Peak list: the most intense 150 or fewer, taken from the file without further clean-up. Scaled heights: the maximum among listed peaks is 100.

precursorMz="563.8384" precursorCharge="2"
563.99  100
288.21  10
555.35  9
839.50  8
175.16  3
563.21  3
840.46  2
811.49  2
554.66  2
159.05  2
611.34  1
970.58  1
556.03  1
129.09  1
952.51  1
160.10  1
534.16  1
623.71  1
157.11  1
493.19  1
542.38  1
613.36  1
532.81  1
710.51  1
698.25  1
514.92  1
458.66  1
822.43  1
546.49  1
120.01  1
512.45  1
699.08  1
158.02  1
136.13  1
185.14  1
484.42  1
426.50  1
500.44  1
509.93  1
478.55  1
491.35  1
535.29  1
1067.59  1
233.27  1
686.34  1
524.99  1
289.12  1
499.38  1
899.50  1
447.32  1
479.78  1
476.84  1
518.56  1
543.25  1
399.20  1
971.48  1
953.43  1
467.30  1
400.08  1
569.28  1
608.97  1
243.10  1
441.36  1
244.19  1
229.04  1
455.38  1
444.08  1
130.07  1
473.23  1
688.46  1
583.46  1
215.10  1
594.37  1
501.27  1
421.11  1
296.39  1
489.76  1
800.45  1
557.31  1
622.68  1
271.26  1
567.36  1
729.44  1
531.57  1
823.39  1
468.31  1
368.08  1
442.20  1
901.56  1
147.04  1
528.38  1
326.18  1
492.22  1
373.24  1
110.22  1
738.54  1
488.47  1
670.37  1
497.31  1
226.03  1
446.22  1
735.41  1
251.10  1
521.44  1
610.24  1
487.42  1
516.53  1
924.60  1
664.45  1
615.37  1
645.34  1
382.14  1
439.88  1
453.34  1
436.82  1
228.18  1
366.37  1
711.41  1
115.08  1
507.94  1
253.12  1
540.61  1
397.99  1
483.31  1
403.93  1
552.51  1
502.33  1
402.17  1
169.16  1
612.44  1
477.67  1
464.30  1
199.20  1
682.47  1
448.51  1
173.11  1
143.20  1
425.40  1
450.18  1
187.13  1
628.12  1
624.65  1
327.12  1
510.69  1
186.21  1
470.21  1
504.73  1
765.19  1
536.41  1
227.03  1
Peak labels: 175.16 = y1 +R | 288.21 = y2 +L | 615.37 = y5 +VVE | 800.45 = y7 +NA | 899.50 = y8 +V | 970.58 = y9 +A | 228.18 = b2 +RA | 611.34 = b6 | 710.51 = b7 +V | 839.50 = b8 +E | 952.51 = b9 +L | 157.11 = y1-H2O | 399.20 = y3-H2O | 594.37 = b6-NH3 | 822.43 = b8-NH3 | 129.09 = a1 | 811.49 = a8 | 554.66 = p-H2O++ | 612.44 = b6 isotope | 711.41 = b7 isotope | 823.39 = b8-NH3 isotope | 840.46 = b8 isotope | 953.43 = b9 isotope | 971.48 = y9 isotope
Best match: RAVNAVVELR
Chance of being right: 99%
Formula: C48H87N17O14; Calculated mass: 1125.6618 Da; Precursor mass error: +0.4 ppm; Cleavages seen: 8 of 9; From protein: Bacteriocin family protein (HKX05_05130, A0A7Y7QYR0); Order not shown by the fragments: N4-A5

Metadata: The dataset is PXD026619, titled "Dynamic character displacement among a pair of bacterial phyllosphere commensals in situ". The study's record names Rhizobium sp. Leaf68 and Sphingomonas sp. Leaf257. The protein sample was treated with trypsin for digestion. Measured on Orbitrap Fusion (HCD). The fragment scans are low resolution (about ±0.5 m/z).